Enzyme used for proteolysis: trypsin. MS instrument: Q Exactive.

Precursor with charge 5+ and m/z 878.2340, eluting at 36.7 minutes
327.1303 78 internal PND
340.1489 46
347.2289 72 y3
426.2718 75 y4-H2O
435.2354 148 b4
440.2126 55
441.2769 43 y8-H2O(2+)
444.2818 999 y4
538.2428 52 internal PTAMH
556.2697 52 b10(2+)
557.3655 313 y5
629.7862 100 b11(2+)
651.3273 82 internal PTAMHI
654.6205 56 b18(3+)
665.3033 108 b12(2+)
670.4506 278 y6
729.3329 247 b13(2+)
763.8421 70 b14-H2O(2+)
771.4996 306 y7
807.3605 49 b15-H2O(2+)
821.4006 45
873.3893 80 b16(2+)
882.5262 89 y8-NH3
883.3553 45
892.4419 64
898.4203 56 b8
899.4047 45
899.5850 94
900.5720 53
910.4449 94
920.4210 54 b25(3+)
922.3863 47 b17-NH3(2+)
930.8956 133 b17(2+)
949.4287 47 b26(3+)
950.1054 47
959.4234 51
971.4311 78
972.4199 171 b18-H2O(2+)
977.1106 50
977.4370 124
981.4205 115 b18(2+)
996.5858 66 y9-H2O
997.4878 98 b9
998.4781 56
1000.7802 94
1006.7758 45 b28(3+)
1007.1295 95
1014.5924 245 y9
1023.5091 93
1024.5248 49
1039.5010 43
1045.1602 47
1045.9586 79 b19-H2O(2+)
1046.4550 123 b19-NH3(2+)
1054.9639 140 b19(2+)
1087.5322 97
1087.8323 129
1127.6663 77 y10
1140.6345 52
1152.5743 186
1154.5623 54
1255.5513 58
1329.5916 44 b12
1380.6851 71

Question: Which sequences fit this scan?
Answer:
#1 TPVHPNDHVNM[+15.9949]AQSSNDTFPTAMHISTAIEIDQTLLPSLK - secure

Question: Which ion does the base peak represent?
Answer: m/z 444.2818 corresponds to y4, i.e. the last 4 residues (PSLK), charge 1+.

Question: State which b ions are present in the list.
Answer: b4, b8, b9, b10, b11, b12, b13, b16, b17, b18, b19, b25, b26 and b28.